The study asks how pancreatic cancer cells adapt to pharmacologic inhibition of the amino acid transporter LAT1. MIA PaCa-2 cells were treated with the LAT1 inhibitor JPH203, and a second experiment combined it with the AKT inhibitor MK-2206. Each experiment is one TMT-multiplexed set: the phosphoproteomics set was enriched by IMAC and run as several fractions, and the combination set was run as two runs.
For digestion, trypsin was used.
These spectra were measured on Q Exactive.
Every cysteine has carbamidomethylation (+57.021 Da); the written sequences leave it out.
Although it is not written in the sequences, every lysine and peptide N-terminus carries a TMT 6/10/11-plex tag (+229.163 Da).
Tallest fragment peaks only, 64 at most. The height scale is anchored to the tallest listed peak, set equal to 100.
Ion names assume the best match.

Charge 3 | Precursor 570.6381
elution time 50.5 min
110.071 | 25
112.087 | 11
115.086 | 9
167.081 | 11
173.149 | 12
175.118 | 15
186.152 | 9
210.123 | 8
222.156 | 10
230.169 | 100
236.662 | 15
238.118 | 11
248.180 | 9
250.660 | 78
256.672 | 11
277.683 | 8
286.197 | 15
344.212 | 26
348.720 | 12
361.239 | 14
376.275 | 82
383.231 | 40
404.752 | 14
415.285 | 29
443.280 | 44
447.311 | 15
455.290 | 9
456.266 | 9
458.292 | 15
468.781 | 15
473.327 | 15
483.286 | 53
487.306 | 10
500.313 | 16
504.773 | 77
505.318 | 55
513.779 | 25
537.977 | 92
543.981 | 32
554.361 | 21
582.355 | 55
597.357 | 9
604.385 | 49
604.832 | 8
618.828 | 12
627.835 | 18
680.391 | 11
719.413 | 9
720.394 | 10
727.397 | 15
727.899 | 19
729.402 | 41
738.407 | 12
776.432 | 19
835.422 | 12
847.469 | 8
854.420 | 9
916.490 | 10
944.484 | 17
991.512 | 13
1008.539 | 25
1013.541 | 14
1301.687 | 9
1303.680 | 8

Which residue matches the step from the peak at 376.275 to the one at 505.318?
Observed 129.043, residue mass 129.043, matched to glutamate (E).

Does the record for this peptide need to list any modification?
Yes. The peptide carries the following: phosphorylation on S5.

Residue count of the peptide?
11 amino acid residues.

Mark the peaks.
376.275 y1 +K | 505.318 y2 +E | 604.385 y3 +V | 719.413 y4 +D | 776.432 y5 +G | 847.469 y6 +A | 344.212 b1 +N | 500.313 b2 +R | 250.660 b2^2 | 348.720 b4^2 +VP | 487.306 y2-H2O | 916.490 y7-H3PO4 | 1013.541 y8-H3PO4 | 483.286 b2-NH3 | 582.355 b3-NH3 | 383.231 b5-H3PO4^2 | 1008.539 b8-H3PO4 | 504.773 b8-H3PO4^2 | 618.828 b10-H3PO4^2 | 537.977 prec-H3PO4^3 | 112.087 imm R-NH3 | 230.169 cleaved tag

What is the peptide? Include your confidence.
NRVPS(+79.97)AGDVEK [very high]